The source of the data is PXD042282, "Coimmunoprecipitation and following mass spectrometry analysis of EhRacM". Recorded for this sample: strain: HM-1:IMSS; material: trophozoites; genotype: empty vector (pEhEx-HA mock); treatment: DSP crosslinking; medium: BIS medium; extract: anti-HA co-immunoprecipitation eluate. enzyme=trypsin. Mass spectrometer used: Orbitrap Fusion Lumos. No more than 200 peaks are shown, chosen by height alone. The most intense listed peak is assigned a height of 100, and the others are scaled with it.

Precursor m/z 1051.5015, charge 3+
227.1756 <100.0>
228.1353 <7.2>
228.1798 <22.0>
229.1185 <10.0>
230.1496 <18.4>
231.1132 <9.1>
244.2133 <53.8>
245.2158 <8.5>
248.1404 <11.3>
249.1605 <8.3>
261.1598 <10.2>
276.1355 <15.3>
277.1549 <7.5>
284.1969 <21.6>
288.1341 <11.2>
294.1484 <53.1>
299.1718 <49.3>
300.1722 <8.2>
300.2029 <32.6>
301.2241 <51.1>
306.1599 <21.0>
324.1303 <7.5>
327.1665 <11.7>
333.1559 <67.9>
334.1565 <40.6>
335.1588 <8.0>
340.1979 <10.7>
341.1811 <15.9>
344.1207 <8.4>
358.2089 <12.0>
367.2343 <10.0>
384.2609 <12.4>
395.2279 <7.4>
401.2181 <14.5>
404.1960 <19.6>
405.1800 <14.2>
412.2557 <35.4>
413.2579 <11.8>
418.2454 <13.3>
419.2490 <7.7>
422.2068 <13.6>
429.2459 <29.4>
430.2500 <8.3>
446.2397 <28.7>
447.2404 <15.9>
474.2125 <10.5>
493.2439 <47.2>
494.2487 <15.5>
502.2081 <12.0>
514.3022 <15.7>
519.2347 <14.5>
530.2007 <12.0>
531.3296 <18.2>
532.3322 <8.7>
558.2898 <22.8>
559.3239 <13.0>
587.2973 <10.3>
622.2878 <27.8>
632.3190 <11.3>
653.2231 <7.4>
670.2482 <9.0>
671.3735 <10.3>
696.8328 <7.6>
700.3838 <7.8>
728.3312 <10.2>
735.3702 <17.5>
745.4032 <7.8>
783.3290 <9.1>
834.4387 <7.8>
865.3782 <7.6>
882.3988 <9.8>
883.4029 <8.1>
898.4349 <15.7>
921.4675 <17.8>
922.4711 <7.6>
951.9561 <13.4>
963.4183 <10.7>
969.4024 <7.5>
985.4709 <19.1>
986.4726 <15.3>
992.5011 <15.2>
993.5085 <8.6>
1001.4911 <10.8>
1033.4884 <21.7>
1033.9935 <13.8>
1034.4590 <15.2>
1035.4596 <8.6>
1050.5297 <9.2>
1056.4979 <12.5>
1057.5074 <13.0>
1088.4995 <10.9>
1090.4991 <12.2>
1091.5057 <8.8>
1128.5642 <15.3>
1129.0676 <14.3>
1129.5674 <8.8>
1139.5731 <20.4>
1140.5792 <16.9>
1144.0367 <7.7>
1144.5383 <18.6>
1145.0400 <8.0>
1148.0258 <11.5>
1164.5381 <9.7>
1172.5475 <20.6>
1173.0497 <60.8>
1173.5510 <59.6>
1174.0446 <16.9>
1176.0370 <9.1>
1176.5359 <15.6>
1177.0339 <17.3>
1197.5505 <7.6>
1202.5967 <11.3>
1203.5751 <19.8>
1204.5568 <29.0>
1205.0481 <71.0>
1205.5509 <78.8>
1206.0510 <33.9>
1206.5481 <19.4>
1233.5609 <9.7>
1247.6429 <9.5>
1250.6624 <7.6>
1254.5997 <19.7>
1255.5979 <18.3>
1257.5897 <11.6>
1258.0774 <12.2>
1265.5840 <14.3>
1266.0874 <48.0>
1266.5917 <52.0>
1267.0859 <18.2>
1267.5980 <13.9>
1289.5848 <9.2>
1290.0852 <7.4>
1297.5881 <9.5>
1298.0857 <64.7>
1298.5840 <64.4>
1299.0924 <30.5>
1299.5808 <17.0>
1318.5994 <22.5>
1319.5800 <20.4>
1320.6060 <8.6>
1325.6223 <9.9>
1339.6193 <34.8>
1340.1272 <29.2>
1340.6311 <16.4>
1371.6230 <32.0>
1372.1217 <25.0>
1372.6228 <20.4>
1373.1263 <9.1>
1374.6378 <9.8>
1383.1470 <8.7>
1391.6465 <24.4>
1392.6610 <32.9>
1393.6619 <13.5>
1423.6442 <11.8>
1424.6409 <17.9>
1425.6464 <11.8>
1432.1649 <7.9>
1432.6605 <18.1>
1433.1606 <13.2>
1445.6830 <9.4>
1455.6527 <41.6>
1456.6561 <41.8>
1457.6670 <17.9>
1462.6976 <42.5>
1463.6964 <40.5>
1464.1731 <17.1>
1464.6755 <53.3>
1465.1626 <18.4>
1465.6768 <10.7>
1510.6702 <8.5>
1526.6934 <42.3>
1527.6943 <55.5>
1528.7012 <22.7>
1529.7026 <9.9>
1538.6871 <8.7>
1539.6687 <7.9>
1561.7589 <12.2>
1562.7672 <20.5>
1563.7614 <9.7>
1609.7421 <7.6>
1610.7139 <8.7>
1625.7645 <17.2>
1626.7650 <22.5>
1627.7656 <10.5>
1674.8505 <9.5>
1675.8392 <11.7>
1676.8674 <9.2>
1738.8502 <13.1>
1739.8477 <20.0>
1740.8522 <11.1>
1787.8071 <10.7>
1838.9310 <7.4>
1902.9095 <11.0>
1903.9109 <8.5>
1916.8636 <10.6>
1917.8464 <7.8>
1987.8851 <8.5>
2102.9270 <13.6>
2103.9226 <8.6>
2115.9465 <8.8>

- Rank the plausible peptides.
  1. LIGQFWGGNDYYLVAHDFASYLEAQM[+15.9949]K | confident, 99%

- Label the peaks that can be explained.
  227.1756 is b2 | 228.1798 is b2 isotope | 230.1496 is y2-CH4SO | 276.1355 is y2-H2O | 284.1969 is b3 | 294.1484 is y2 | 299.1718 is internal-IGQ | 300.1722 is internal-IGQ isotope | 324.1303 is internal-AHD | 333.1559 is internal-GQF | 344.1207 is internal-GGND | 358.2089 is y3-CH4SO | 384.2609 is a4 | 395.2279 is b4-NH3 | 404.1960 is y3-H2O | 405.1800 is y3-NH3 | 412.2557 is b4 | 413.2579 is b4 isotope | 422.2068 is y3 | 429.2459 is y4-CH4SO | 430.2500 is y4-CH4SO isotope | 446.2397 is internal-IGQF | 447.2404 is internal-IGQF isotope | 493.2439 is y4 | 494.2487 is y4 isotope | 519.2347 is internal-GQFW | 531.3296 is a5 | 532.3322 is a5 isotope | 558.2898 is y5-CH4SO | 559.3239 is b5 | 622.2878 is y5 | 671.3735 is y6-CH4SO | 728.3312 is y12 2+ | 735.3702 is y6 | 745.4032 is b6 | 834.4387 is y7-CH4SO | 898.4349 is y7 | 921.4675 is y8-CH4SO | 922.4711 is y8-CH4SO isotope | 985.4709 is y8 | 986.4726 is y8 isotope | 992.5011 is y9-CH4SO | 993.5085 is y9-CH4SO isotope | 1056.4979 is y9 | 1057.5074 is y9 isotope | 1090.4991 is y18 2+ | 1139.5731 is y10-CH4SO | 1140.5792 is y10-CH4SO isotope | 1144.0367 is y20-CH4SO 2+ | 1144.5383 is y20-CH4SO 2+ isotope | 1145.0400 is y20-CH4SO 2+ 2nd isotope | 1172.5475 is y21-CH4SO 2+ | 1176.0370 is y20 2+ | 1176.5359 is y20 2+ isotope | 1177.0339 is y20 2+ 2nd isotope | 1203.5751 is y10 | 1204.5568 is y21 2+ | 1205.0481 is y21 2+ isotope | 1205.5509 is y21 2+ 2nd isotope | 1206.0510 is y21 2+ 3rd isotope | 1233.5609 is b11-H2O | 1254.5997 is y11-CH4SO | 1255.5979 is y11-CH4SO isotope | 1257.5897 is b22-NH3 2+ | 1265.5840 is y22-CH4SO 2+ | 1297.5881 is y22 2+ | 1318.5994 is y11 | 1455.6527 is y12 | 1456.6561 is y12 isotope | 1457.6670 is y12 2nd isotope | 1462.6976 is y13-CH4SO | 1463.6964 is y13-CH4SO isotope | 1526.6934 is y13 | 1527.6943 is y13 isotope | 1528.7012 is y13 2nd isotope | 1529.7026 is y13 3rd isotope | 1561.7589 is y14-CH4SO | 1562.7672 is y14-CH4SO isotope | 1563.7614 is y14-CH4SO 2nd isotope | 1625.7645 is y14 | 1626.7650 is y14 isotope | 1627.7656 is y14 2nd isotope | 1674.8505 is y15-CH4SO | 1738.8502 is y15 | 1739.8477 is y15 isotope | 1740.8522 is y15 2nd isotope

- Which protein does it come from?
  Alpha-1,4 glucan phosphorylase (EHI_096830, C4LWJ2), residues 791 to 817; the same sequence is also encoded elsewhere (other genes: 1).

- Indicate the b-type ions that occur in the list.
  b2, b3, b4, b5 and b6.